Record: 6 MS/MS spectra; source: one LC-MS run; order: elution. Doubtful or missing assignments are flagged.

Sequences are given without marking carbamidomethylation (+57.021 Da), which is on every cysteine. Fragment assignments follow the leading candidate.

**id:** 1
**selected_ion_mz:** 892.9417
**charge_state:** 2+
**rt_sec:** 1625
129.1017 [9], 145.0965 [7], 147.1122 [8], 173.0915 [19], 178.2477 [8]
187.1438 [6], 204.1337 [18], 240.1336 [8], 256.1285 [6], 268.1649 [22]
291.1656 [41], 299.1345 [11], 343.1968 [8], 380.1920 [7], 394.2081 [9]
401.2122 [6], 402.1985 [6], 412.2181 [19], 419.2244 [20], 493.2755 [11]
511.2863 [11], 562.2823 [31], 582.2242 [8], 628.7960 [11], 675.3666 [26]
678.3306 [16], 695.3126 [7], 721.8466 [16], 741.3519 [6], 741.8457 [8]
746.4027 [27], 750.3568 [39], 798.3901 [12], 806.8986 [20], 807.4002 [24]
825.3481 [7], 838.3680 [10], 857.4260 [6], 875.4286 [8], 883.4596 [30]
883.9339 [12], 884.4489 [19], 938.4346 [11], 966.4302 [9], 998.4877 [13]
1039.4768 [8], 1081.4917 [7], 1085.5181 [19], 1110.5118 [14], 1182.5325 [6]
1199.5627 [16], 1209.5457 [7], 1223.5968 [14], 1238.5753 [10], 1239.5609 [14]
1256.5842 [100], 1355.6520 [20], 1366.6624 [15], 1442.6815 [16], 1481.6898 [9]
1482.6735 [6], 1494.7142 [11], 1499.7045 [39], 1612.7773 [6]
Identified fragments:
- 147.1122: y1 +K
- 204.1337: y2 +G
- 291.1656: y3 +S
- 419.2244: y4 +Q
- 562.2823: y5 +E(+14.02)
- 675.3666: y6 +L
- 746.4027: y7 +A
- 883.4596: y8 +H
- 998.4877: y9 +D
- 1085.5181: y10 +S
- 1199.5627: y11 +N
- 1256.5842: y12 +G
- 628.7960: y12++
- 1355.6520: y13 +V
- 678.3306: y13++
- 1442.6815: y14 +S
- 721.8466: y14++
- 1499.7045: y15 +G
- 750.3568: y15++
- 1612.7773: y16 +I
- 806.8986: y16++
- 857.4260: y17++ +T
- 173.0915: b2 +AT
- 343.1968: b4 +IG
- 1039.4768: b11
- 1110.5118: b12 +A
- 1223.5968: b13 +L
- 1366.6624: b14 +E(+14.02)
- 1494.7142: b15 +Q
- 129.1017: y1-H2O
- 401.2122: y4-H2O
- 402.1985: y4-NH3
- 1182.5325: y11-NH3
- 1238.5753: y12-H2O
- 1239.5609: y12-NH3
- 1481.6898: y15-H2O
- 1482.6735: y15-NH3
- 741.3519: y15-H2O++
- 741.8457: y15-NH3++
- 798.3901: y16-NH3++
- 268.1649: b3-H2O
- 412.2181: b5-H2O
- 511.2863: b6-H2O
- 145.0965: a2
- 883.9339: p-H2O++
- 807.4002: y16++ isotope
Match: ATIGSVGNSDHALE(+14.02)QSGK
Probability correct: 0.90
Formula: C73H121N23O29
Bond coverage: 17 of 17
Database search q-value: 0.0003
Stretches of unproven order: none

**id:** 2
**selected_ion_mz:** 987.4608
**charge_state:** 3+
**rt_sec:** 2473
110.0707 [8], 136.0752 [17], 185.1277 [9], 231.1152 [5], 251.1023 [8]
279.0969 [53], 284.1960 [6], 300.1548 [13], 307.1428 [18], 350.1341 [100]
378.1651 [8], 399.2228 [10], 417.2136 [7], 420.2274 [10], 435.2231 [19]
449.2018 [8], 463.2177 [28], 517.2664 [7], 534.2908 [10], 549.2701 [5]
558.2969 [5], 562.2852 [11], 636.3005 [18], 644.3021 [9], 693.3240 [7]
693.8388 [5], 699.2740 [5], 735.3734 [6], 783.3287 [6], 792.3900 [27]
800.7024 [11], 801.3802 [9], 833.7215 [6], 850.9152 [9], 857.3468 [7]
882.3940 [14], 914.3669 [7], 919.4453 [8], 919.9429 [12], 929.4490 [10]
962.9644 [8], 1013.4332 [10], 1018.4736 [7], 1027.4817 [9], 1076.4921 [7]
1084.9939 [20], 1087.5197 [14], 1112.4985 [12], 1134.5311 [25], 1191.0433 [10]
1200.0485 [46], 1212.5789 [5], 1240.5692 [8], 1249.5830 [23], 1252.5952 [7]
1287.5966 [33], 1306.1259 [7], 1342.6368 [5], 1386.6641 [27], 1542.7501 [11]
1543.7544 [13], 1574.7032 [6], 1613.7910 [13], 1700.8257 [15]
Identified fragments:
- 307.1428: y2 +CK
- 420.2274: y3 +L
- 549.2701: y4 +E
- 636.3005: y5 +S
- 735.3734: y6 +V
- 929.4490: y8 +HG
- 1087.5197: y10 +TG
- 1287.5966: y12 +GE(+14.02)
- 644.3021: y12++
- 1386.6641: y13 +V
- 693.8388: y13++
- 1542.7501: y15 +GV
- 1613.7910: y16 +A
- 1700.8257: y17 +S
- 850.9152: y17++
- 919.4453: y18++ +H
- 962.9644: y19++ +S
- 1027.4817: y20++ +E
- 1134.5311: y22++ +VD
- 1200.0485: y23++ +M
- 1249.5830: y24++ +V
- 1306.1259: y25++ +L
- 279.0969: b2 +YD
- 350.1341: b3 +A
- 463.2177: b4 +L
- 562.2852: b5 +V
- 693.3240: b6 +M
- 792.3900: b7 +V
- 1574.7032: b15
- 1084.9939: b21++
- 1191.0433: y23-H2O++
- 1240.5692: y24-H2O++
- 251.1023: a2
- 435.2231: a4
- 534.2908: a5
- 185.1277: internal AL
- 231.1152: internal VM
- 284.1960: internal ALV
- 300.1548: internal DAL
- 399.2228: internal DALV
- 110.0707: imm(H)
- 136.0752: imm(Y)
- 919.9429: y18++ isotope
- 1543.7544: y15 isotope
Match: YDALVMVDESHSAGVVGE(+14.02)TGHGVSELCK
Probability correct: 0.90
Formula: C125H198N34O45S2
Bond coverage: 22 of 27
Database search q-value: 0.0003
Stretches of unproven order: Y1-D2, G14-V15, G17-E18, T19-G20, C27-K28

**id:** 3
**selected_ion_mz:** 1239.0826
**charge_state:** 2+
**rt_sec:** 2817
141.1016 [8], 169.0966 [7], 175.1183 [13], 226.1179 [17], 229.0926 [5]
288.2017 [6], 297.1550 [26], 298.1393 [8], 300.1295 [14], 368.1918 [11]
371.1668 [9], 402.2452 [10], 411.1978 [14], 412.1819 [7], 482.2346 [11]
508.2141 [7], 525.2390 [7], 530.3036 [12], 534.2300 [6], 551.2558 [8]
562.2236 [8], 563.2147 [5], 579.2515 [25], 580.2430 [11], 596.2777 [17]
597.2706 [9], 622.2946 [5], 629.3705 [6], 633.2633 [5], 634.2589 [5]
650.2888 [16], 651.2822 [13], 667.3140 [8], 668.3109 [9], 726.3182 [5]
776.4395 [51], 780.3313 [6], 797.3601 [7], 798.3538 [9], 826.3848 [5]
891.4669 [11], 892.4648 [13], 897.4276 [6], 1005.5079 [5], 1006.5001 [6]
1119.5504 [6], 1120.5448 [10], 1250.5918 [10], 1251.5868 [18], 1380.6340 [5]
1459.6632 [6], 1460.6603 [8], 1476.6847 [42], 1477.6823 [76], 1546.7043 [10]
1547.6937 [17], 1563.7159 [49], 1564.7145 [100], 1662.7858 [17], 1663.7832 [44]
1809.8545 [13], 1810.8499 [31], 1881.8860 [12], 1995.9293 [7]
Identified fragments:
- 175.1183: y1 +R
- 288.2017: y2 +L
- 402.2452: y3 +N
- 530.3036: y4 +Q
- 629.3705: y5 +V
- 776.4395: y6 +F
- 891.4669: y7 +D
- 1005.5079: y8 +N
- 1120.5448: y9 +N(+0.98)
- 1251.5868: y10 +M
- 1380.6340: y11 +E
- 1477.6823: y12 +P
- 1564.7145: y13 +S
- 1663.7832: y14 +V
- 1810.8499: y15 +F
- 1881.8860: y16 +A
- 1995.9293: y17 +N
- 169.0966: b2 +AP
- 297.1550: b3 +Q
- 368.1918: b4 +A
- 482.2346: b5 +N
- 596.2777: b6 +N
- 667.3140: b7 +A
- 1459.6632: y12-H2O
- 1460.6603: y12-NH3
- 1546.7043: y13-H2O
- 1547.6937: y13-NH3
- 579.2515: b6-NH3
- 650.2888: b7-NH3
- 797.3601: b8-NH3
- 141.1016: a2
- 226.1179: internal PQ
- 229.0926: internal NN
- 300.1295: internal ANN
- 371.1668: internal ANNA
- 411.1978: internal PQAN
- 525.2390: internal PQANN
Match: APQANNAFVSPEMN(+0.98)NDFVQNLR
Probability correct: 0.35
Runners-up: APQANNAFVSPEMNN(+0.98)DFVQNLR (confidence 0.20); APQANNAFVSPEMNNDFVQNLR as its M+1 isotope (confidence 0.15); APQANN(+0.98)AFVSPEMNNDFVQNLR (confidence 0.05)

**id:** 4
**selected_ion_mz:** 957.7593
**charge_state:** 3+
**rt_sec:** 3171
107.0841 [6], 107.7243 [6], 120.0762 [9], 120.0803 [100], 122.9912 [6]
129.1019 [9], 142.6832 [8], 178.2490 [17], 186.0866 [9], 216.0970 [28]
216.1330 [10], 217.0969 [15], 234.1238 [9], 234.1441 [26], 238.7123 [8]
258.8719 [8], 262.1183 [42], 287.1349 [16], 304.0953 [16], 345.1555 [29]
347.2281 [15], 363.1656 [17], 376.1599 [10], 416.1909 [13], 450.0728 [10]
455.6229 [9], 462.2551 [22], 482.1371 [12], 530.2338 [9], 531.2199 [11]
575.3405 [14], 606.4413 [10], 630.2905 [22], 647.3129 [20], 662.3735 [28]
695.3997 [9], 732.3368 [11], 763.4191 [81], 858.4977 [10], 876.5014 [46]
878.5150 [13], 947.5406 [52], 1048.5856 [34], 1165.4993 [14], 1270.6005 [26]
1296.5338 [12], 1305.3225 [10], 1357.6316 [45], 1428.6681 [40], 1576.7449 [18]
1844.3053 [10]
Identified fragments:
- 234.1441: y2 +SK
- 347.2281: y3 +L
- 462.2551: y4 +D
- 575.3405: y5 +L
- 662.3735: y6 +S
- 763.4191: y7 +T
- 876.5014: y8 +L
- 947.5406: y9 +A
- 262.1183: b2 +FN
- 363.1656: b3 +T
- 647.3129: b6 +ANV
- 129.1019: y1-H2O
- 216.1330: y2-H2O
- 858.4977: y8-H2O
- 345.1555: b3-H2O
- 416.1909: b4-H2O
- 530.2338: b5-H2O
- 531.2199: b5-NH3
- 630.2905: b6-NH3
- 234.1238: a2
- 186.0866: internal AN
- 216.0970: internal NT
- 287.1349: internal NTA
- 304.0953: internal MN(+0.98)G
- 120.0803: imm(F)
Match: FNTANVM(+15.99)DMN(+0.98)GMFANCSALTSLDLSK as its M+2 isotope
Probability correct: 0.30
Runners-up: FNTANVMDMNGM(+15.99)FANCSALTSLDLSK as its M+3 isotope (confidence 0.25); FNTANVMDM(+15.99)NGMFANCSALTSLDLSK as its M+3 isotope (confidence 0.20); FNTANVM(+15.99)DMNGMFANCSALTSLDLSK as its M+3 isotope (confidence 0.10)

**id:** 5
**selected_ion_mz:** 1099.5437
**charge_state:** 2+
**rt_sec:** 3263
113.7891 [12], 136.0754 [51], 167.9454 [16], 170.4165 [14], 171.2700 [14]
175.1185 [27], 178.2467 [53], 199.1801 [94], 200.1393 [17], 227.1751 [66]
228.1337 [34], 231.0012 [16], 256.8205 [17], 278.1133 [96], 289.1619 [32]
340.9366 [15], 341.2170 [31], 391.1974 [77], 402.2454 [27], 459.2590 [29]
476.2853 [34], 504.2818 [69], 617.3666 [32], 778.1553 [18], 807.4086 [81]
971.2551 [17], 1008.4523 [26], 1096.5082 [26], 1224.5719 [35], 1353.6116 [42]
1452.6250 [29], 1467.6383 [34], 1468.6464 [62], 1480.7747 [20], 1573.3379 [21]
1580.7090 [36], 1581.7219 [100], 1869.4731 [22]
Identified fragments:
- 175.1185: y1 +R
- 289.1619: y2 +N
- 402.2454: y3 +L
- 807.4086: y6 +NQY
- 1096.5082: y8 +AW(+31.99)
- 1224.5719: y9 +Q
- 1353.6116: y10 +E
- 1468.6464: y11 +D
- 1581.7219: y12 +L
- 227.1751: b2 +II
- 504.2818: b4 +YN
- 617.3666: b5 +I
- 1008.4523: y7-NH3
- 199.1801: a2
- 476.2853: a4
- 200.1393: internal NI-CO
- 228.1337: internal NI
- 278.1133: internal YN
- 341.2170: internal NIL
- 391.1974: internal IYN
- 136.0754: imm(Y)
Match: IIYNILDEQAW(+31.99)NQYLNR
Probability correct: 0.90
Formula: C99H148N26O31
Bond coverage: 11 of 16
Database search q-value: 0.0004
Stretches of unproven order: Y3-N4, A10-W11, N12-Y14

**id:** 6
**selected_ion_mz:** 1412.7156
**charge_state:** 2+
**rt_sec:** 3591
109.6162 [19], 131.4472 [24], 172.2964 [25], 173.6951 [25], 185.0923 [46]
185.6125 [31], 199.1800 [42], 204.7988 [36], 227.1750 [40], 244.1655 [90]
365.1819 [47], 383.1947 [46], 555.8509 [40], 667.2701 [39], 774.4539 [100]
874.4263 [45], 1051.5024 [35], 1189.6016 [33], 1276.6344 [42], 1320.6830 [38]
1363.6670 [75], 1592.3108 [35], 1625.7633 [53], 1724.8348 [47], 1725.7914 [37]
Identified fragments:
- 244.1655: y2 +PK
- 774.4539: y7
- 1189.6016: y11
- 1276.6344: y12 +S
- 1363.6670: y13 +S
- 1625.7633: y15 +FD
- 1724.8348: y16 +V
- 227.1750: b2 +LI
- 199.1800: a2
- 185.0923: internal PS
- 383.1947: internal PSPT
Match: LIPSPTYTAGVVFDSSWGGN(+0.98)GLVFNPK
Probability correct: 0.85
Formula: C132H194N30O39
Bond coverage: 8 of 26
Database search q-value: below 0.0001
Stretches of unproven order: P3-V11, F13-D14, W17-N20, G21-N25, P26-K27

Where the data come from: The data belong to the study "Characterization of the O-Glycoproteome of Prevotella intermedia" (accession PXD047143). The sample originates from Prevotella intermedia ATCC 25611 = DSM 20706. Recorded for this sample: strain: ATCC 25611. Enzyme used for proteolysis: trypsin. These spectra were measured on Orbitrap Fusion Lumos.